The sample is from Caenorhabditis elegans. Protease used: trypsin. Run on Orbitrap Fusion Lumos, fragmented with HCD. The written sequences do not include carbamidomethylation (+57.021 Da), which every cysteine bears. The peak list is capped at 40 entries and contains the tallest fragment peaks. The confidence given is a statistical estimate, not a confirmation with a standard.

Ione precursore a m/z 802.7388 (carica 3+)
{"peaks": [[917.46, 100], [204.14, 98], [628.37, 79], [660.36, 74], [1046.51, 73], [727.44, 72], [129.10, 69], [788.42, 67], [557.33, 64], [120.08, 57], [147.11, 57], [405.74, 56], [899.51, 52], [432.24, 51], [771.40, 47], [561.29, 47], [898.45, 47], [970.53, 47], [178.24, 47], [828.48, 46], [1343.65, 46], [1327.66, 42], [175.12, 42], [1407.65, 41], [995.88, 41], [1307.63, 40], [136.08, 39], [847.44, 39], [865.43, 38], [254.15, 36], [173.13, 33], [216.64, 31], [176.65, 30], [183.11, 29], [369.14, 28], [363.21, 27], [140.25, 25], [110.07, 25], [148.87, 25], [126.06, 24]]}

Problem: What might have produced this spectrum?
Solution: KEVTVAVTAAENFEEQVEEVGK
Probability: 99%

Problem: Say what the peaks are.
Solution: 147.11 -> y1 | 204.14 -> y2 | 432.24 -> y4 | 561.29 -> y5 | 660.36 -> y6 | 788.42 -> y7 | 917.46 -> y8 | 1046.51 -> y9 | 1307.63 -> y11 | 557.33 -> b5 | 628.37 -> b6 | 727.44 -> b7 | 828.48 -> b8 | 899.51 -> b9 | 129.10 -> y1-18 | 771.40 -> y7-17 | 405.74 -> b8-18(2+) | 865.43 -> b16-17(2+) | 120.08 -> Imm-F

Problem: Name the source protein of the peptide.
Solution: Major facilitator superfamily (MFS) profile domain-containing protein (mct-2, Q9UAT3), residues 15 to 36.

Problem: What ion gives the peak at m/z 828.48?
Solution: m/z 828.48 represents b8, namely the first 8 residues (KEVTVAVT), charge 1+.

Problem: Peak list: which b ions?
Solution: b5, b6, b7, b8 and b9.

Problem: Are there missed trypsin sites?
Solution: No cut occurred after K1, so the count is 1.